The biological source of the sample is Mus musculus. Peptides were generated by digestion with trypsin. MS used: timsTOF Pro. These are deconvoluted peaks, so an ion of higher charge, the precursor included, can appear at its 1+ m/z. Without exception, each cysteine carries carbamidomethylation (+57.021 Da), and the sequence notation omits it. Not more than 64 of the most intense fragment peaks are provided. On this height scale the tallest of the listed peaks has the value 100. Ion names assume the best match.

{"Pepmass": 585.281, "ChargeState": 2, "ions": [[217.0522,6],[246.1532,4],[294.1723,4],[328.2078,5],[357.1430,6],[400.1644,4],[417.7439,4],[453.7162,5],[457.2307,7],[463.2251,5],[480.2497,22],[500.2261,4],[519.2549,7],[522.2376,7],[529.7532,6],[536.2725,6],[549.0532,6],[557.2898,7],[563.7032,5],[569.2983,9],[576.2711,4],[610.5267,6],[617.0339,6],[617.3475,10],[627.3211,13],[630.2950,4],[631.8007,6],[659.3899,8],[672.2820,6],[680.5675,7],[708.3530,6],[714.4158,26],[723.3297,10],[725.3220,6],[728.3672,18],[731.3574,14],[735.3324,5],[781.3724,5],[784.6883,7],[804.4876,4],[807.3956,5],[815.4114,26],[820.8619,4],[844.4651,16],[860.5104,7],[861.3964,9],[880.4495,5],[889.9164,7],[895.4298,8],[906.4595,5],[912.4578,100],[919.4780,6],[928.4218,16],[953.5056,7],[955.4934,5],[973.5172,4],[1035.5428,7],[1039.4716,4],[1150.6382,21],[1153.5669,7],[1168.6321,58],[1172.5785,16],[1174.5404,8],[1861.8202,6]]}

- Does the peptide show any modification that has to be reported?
  No, none.

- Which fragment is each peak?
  {"246.1532": "y2", "480.2497": "y4", "627.3211": "y5", "728.3672": "y6", "815.4114": "y7", "912.4578": "y8", "463.2251": "y4-NH3", "895.4298": "y8-NH3", "672.2820": "b6-H2O", "576.2711": "prec-H2O++"}

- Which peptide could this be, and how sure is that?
  EQPSTFAYAR, 99%

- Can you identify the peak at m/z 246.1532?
  Peak m/z 246.1532 -> y2: the last 2 residues (AR), charge 1+.